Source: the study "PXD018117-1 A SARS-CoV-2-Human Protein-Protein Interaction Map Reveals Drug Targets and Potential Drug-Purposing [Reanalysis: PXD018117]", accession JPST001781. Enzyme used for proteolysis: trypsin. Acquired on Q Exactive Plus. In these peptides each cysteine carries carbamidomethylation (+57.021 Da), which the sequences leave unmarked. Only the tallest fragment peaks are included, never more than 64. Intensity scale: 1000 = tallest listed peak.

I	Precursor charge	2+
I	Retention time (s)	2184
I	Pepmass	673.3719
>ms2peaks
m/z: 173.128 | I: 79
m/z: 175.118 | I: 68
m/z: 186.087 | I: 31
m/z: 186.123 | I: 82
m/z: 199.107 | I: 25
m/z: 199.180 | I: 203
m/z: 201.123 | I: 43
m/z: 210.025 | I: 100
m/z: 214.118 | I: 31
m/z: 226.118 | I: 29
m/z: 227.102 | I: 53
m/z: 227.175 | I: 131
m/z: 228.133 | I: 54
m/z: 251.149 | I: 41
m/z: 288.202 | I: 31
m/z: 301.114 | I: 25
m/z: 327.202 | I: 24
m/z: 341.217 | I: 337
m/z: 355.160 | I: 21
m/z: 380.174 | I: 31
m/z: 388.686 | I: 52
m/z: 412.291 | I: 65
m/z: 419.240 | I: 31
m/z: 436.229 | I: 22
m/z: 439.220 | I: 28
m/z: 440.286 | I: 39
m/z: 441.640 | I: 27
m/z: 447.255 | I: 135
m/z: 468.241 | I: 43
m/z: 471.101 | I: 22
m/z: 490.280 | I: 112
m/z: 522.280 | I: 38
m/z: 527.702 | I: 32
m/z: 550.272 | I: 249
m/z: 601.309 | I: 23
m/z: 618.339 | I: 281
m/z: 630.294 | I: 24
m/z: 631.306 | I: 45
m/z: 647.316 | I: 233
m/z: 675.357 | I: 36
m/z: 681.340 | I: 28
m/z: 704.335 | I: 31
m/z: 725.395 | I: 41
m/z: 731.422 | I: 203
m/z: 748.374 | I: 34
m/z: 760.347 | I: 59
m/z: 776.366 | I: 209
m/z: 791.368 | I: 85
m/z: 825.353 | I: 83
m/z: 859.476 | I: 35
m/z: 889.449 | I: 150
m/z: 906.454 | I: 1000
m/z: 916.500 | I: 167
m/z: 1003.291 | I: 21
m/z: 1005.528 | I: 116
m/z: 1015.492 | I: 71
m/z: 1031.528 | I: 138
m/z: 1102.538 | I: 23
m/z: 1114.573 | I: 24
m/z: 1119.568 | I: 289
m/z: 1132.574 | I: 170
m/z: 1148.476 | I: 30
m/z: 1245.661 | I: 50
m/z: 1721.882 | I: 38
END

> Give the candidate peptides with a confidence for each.
ILNVPQELYEK
Probability: 99%
Other possibilities: none close

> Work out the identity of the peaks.
439.220: y3; 681.340: y5; 906.454: y7; 1005.528: y8; 1119.568: y9; 227.175: b2; 341.217: b3; 440.286: b4; 1102.538: y9-NH3; 199.180: a2; 412.291: a4; 327.202: internal LNV; 355.160: internal PQE; 468.241: internal PQEL; 631.306: internal PQELY; 760.347: internal PQELYE

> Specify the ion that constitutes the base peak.
m/z 906.454 represents y7, namely the last 7 residues (PQELYEK), charge 1+.